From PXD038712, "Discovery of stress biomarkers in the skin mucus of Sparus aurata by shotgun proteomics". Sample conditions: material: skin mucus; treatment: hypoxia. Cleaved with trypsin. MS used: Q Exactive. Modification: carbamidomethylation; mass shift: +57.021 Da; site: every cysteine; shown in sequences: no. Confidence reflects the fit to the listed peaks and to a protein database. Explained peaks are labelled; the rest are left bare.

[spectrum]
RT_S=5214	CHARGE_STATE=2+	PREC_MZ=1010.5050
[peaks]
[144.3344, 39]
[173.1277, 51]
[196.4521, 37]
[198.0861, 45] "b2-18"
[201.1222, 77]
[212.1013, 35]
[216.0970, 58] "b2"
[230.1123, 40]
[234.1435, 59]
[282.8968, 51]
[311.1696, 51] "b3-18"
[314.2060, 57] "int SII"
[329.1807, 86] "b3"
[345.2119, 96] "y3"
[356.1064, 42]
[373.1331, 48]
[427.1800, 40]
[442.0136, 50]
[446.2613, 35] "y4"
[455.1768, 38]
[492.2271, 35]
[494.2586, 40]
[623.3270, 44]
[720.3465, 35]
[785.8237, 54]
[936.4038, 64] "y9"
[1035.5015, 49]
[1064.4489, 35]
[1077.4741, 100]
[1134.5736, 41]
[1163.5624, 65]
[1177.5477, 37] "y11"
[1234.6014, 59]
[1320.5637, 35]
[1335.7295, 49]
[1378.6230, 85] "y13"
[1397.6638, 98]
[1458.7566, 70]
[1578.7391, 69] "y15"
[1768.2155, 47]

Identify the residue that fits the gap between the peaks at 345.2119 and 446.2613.
A difference of 101.0494 is observed; it matches threonine (T), residue mass 101.0477.

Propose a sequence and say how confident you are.
QSIISINSLQGSECGTPTK
Conf.: 99%

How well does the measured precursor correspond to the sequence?
A theoretical m/z of 1010.5044 puts the error at +0.6 ppm.

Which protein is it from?
Dedicator of cytokinesis 2 (DOCK2, A0A671ULI5), residues 1645 to 1663.

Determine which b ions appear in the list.
b2 and b3.